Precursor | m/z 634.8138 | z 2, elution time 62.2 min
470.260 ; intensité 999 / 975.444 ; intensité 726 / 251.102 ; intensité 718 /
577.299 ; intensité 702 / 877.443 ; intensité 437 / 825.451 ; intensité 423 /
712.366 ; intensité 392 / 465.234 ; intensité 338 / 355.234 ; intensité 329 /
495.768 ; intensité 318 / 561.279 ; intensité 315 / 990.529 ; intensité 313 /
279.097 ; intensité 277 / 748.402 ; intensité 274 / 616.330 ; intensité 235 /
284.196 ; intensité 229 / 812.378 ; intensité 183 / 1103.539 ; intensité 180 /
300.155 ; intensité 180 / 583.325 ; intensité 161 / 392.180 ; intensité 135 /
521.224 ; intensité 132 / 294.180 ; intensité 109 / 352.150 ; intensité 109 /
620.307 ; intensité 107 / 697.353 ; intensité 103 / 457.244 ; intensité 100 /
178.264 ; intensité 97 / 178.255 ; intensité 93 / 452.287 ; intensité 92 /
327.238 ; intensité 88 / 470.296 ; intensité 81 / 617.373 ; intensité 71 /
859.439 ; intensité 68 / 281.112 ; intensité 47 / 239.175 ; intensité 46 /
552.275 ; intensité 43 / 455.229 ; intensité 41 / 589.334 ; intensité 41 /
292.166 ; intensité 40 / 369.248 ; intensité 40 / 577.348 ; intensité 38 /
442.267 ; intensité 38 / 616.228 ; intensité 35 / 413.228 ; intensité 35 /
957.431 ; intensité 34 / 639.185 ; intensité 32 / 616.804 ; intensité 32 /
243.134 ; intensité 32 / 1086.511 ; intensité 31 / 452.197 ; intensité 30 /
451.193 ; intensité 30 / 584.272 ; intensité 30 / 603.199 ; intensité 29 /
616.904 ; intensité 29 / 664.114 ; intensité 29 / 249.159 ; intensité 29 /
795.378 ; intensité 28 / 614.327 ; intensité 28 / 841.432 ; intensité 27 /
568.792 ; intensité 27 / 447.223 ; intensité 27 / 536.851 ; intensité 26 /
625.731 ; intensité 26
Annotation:
243.134 LE internal
251.102 a2
279.097 b2
292.166 KY internal
294.180 y2
392.180 b3
455.229 KYY internal
457.244 y3
495.768 y7++
521.224 b4
552.275 b8++
568.792 y8-NH3++
577.299 y8++
583.325 KYYK internal
584.272 EKYY internal
620.307 y4
748.402 y5
812.378 b6
859.439 y6-H2O
877.443 y6
957.431 b7-H2O
975.444 b7
990.529 y7
1086.511 b8-NH3
1103.539 b8
Candidate: DYLEKYYKF
Conf.: 99%
Monoisotopic mass: 1267.6125 Da
Protein match: Nicotinamide N-methyltransferase (NNMT, P40261)
Taxon: Homo sapiens
Precursor neutral mass: 1267.613 Da
Residues whose order the peaks leave open: none

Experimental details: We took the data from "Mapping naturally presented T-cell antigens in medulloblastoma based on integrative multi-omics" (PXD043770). Species sampled: Homo sapiens. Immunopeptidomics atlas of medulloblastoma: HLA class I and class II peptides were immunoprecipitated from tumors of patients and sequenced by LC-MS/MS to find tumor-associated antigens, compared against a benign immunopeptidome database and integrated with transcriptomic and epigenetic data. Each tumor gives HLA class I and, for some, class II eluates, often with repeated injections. The sample: material: brain tumor tissue; clinical group: medulloblastoma; extract: HLA class I immunoprecipitation (W6/32). The peptides were measured without protease digestion. Fragmentation: CID; instrument: Orbitrap Fusion Lumos.